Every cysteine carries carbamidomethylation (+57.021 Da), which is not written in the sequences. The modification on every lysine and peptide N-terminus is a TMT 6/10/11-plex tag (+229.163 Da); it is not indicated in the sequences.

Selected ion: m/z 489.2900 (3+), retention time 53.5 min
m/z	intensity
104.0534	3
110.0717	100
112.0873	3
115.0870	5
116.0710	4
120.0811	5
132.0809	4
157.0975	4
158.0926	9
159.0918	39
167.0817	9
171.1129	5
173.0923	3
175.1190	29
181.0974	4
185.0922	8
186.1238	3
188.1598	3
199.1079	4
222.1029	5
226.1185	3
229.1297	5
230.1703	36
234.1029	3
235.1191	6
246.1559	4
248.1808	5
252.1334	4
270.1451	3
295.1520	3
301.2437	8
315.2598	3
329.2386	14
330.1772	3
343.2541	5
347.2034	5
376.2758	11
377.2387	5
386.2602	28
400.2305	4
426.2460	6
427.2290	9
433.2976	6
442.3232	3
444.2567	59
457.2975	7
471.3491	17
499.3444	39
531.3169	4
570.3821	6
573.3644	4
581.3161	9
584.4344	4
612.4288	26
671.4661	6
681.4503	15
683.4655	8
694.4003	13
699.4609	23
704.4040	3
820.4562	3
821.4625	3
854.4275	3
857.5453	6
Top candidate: VGILSWHPTAR (0.99)
Monoisotopic mass: 1464.8404 Da | Mass error: +5.3 ppm | Share of listed intensity explained: 77% | Bond coverage: 10 of 10 | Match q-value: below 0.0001 | Protein match: Coronin-6 (Coro6, Q920M5) | Location: 134-144 | Order taken from the database: none
Matched peaks: {"imm. H": 110.07, "imm. R-NH3": 112.09, "y(1)-NH3": 158.09, "imm. W": 159.09, "internal GI": 171.11, "internal TA": 173.09, "y(1)": 175.12, "internal PT-H2O": 181.10, "internal PT": 199.11, "y(2)-NH3": 229.13, "intact tag": 230.17, "internal HP": 235.12, "y(2)": 246.16, "internal PTA-H2O": 252.13, "internal PTA": 270.15, "a(1)": 301.24, "b(1)": 329.24, "y(3)-NH3": 330.18, "y(3)": 347.20, "b(2)": 386.26, "y(4)-H2O": 426.25, "y(4)-NH3": 427.23, "y(4)": 444.26, "a(3)": 471.35, "b(3)": 499.34, "y(5)": 581.32, "a(4)": 584.43, "b(4)": 612.43, "a(5)": 671.47, "b(5)-H2O": 681.45, "b(5)": 699.46, "y(7)": 854.43}

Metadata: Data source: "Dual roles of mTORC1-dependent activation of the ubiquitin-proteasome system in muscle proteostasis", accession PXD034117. Sample species: Mus musculus. Gastrocnemius or tibialis anterior lysed in SDC, trypsin digested, TMT 10-plex labeled, high-pH fractionated into 12 fractions; nanoLC (EASY-nLC 1000, C18, 90 min gradient) on Q Exactive HF, HCD. Proteolysis: trypsin. The instrument used was Q Exactive HF.